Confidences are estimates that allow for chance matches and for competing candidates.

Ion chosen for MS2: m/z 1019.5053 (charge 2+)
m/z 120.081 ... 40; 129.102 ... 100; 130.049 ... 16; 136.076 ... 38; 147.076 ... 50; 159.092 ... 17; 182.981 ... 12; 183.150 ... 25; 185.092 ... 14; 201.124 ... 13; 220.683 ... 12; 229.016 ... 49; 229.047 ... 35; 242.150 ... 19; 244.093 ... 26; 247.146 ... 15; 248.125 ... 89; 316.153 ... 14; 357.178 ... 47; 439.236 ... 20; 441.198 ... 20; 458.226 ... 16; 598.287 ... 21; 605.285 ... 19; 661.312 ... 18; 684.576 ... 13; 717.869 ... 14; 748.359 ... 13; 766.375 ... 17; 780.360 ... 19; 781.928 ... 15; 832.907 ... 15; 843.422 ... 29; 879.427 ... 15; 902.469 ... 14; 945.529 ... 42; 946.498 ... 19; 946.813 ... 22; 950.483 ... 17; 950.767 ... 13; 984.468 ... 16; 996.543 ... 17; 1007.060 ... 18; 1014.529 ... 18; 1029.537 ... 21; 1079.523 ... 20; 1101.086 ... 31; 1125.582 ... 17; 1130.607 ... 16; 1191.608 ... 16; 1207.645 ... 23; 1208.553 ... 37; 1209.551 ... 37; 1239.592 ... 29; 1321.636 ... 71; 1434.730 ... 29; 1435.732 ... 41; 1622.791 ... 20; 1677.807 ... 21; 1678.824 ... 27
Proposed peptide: KFYPEDVAEELIQDITQ [99%]
PTMs: none
Molecular formula: C92H140N20O32
Calculated mass: 2036.9943 Da
Mass error: +0.9 ppm
Explained intensity: 43%
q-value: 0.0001
Protein: Ezrin (EZR, P15311)
Location: 83-99
Protein's organism: Homo sapiens
Peak annotations: Imm-F (120.08); y1-NH3 (130.05); Imm-Y (136.08); y1 (147.08); y2 (248.13); int IQD (357.18); b3 (439.24); int PEDV (441.20); y4-H2O (458.23); b12²⁺ (717.87); b6 (780.36); b7 (879.43); b9 (1079.52); b10 (1208.55); b10 13C (1209.55); b11 (1321.64); b12 (1434.73); b12 13C (1435.73); b14 (1677.81); b14 13C (1678.82)

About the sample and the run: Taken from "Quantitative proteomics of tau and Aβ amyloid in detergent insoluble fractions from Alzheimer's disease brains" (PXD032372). Origin (species): Homo sapiens. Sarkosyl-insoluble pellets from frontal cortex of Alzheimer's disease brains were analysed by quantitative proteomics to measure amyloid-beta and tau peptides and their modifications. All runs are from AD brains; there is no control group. The sample: material: frontal cortex; clinical group: Alzheimer's disease. The digestion used Lys-N. For these measurements the instrument was Orbitrap Eclipse and fragmentation was done by HCD.